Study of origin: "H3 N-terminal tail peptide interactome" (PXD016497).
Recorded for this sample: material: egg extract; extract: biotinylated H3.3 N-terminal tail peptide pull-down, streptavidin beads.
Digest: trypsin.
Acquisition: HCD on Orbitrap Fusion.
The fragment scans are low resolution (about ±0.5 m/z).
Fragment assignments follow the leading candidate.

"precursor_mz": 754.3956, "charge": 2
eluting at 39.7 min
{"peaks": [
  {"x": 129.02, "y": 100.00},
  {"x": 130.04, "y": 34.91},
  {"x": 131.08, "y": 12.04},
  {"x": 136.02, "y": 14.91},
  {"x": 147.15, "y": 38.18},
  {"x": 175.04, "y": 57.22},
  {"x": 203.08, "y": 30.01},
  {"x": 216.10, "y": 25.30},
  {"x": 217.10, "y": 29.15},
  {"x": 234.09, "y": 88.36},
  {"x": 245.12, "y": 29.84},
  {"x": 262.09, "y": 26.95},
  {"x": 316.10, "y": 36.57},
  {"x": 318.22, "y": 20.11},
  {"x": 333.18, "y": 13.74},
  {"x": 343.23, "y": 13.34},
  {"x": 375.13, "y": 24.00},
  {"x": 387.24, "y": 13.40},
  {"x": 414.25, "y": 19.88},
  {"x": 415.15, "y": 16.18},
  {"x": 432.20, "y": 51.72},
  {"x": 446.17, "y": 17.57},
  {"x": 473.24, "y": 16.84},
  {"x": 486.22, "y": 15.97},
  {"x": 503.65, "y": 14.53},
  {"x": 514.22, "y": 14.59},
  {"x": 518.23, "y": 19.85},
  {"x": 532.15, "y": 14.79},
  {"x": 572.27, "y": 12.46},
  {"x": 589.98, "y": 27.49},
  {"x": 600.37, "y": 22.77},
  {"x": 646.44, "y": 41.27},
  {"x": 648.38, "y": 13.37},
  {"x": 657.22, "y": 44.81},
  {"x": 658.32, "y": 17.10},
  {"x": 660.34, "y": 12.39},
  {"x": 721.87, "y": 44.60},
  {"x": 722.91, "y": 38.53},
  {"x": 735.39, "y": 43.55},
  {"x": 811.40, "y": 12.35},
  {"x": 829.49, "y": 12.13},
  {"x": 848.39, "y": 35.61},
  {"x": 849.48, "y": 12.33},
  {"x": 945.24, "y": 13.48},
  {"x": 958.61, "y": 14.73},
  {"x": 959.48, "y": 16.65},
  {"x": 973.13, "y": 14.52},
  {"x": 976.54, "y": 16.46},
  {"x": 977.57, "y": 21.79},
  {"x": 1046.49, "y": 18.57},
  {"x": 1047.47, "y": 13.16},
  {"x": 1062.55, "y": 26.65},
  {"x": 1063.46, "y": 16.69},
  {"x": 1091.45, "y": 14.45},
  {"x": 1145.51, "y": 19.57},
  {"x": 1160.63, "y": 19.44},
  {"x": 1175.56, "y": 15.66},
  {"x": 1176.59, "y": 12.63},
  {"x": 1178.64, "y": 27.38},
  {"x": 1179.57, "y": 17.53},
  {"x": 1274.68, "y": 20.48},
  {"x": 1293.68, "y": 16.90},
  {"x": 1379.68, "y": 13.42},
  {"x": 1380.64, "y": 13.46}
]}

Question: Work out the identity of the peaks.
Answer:
  129.02 y1-H2O
  147.15 y1
  216.10 y2-H2O
  217.10 b2
  234.09 y2
  333.18 y3
  387.24 b7 2+
  446.17 y4
  514.22 b5-H2O
  532.15 b5
  589.98 y11 2+
  646.44 y12 2+
  648.38 y6
  660.34 b6
  735.39 y7
  848.39 y8
  849.48 y8 13C
  958.61 y9-H2O
  976.54 y9
  1062.55 b10
  1063.46 b10 13C
  1160.63 y11-H2O
  1175.56 b11
  1176.59 b11 13C
  1178.64 y11
  1179.57 y11 13C
  1274.68 b12

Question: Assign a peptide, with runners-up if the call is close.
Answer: TDISDKISSDLVSK [firm, 99%]

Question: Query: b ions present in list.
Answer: b2, b5, b6, b7, b10, b11 and b12.

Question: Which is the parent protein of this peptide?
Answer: Cytoskeleton-associated protein 5-A (ckap5-a, Q9PT63), residues 851 to 864; the same sequence is also encoded elsewhere (other genes: 2).